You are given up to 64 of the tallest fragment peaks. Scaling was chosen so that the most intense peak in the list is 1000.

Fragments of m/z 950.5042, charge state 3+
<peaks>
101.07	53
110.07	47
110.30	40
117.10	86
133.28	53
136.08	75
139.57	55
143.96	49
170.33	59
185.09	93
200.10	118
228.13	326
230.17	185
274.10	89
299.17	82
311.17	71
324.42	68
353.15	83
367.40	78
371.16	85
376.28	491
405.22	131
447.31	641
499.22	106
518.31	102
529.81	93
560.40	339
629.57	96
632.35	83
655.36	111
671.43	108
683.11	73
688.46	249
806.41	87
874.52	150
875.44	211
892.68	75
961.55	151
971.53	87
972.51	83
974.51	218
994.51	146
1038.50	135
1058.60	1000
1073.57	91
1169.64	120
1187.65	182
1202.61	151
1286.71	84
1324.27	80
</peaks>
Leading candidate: VQAQYPGIHINNEVVEPSGEQIAK[TMT6plex] (very high, 99%)
Calculated mass: 2848.4922 Da | Precursor error: -0.5 ppm | Bond coverage: 12 of 23 | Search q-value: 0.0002 | Species: Felis catus | Neutral mass: 2848.491 Da
Peak identities:
<peaks>
101.07	53 [imm(Q)]
110.07	47 [imm(H)]
110.30	40 [?]
117.10	86 [?]
133.28	53 [?]
136.08	75 [imm(Y)]
139.57	55 [?]
143.96	49 [?]
170.33	59 [?]
185.09	93 [int PS]
200.10	118 [int QA]
228.13	326 [b2]
230.17	185 [tag ion]
274.10	89 [int SGE]
299.17	82 [b3]
311.17	71 [?]
324.42	68 [?]
353.15	83 [?]
367.40	78 [?]
371.16	85 [int EPSG]
376.28	491 [y1]
405.22	131 [int PGIH]
447.31	641 [y2]
499.22	106 [int PSGEQ]
518.31	102 [int PGIHI]
529.81	93 [y8++]
560.40	339 [y3]
629.57	96 [?]
632.35	83 [?]
655.36	111 [?]
671.43	108 [y4-NH3]
683.11	73 [?]
688.46	249 [y4]
806.41	87 [?]
874.52	150 [y6]
875.44	211 [?]
892.68	75 [?]
961.55	151 [y7]
971.53	87 [?]
972.51	83 [?]
974.51	218 [?]
994.51	146 [b9]
1038.50	135 [?]
1058.60	1000 [y8]
1073.57	91 [y18-NH3++]
1169.64	120 [y9-H2O]
1187.65	182 [y9]
1202.61	151 [?]
1286.71	84 [y10]
1324.27	80 [?]
</peaks>

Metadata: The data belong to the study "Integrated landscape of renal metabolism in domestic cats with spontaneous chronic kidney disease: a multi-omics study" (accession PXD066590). Sample source (organism): Felis catus. Experimental condition: material: kidney medulla. The sample was digested using trypsin. The data come from Orbitrap Fusion Lumos.